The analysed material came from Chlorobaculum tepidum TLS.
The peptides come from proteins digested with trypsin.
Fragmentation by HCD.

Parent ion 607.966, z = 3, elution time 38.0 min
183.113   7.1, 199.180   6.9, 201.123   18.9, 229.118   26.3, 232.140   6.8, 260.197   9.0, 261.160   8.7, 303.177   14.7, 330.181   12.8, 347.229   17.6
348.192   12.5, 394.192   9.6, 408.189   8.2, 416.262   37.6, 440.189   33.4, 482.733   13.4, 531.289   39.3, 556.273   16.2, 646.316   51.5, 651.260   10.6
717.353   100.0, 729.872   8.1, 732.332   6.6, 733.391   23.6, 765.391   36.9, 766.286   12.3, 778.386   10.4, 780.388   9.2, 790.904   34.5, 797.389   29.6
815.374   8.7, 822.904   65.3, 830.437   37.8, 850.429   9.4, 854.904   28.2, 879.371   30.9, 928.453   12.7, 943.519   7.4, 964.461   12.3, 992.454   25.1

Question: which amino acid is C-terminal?
R, that is, arginine.

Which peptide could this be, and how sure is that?
IDAM[+15.9949]REM[+15.9949]ILADDIAGR (confident, 99%)

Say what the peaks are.
y2 232.140; y3 303.177; y4 416.262; y5 531.289; y6 646.316; y7 717.353; y8 830.437; y9 943.519; y14^2 797.389; y15^2 854.904; b2 229.118; b6 732.332; b7 879.371; b7^2 440.189; b8 992.454; y14-CH4SO^2 765.391; y15-CH4SO^2 822.904; b7-CH4SO 815.374; b8-CH4SO 928.453; a2 201.123; a8 964.461

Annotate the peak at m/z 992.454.
m/z 992.454 is identified as b8, representing the first 8 residues (IDAMREMI), charge 1+.

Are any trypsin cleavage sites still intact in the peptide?
Cleavage was missed after R5, for a total of 1.

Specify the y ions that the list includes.
y2, y3, y4, y5, y6, y7, y8, y9, y14 and y15.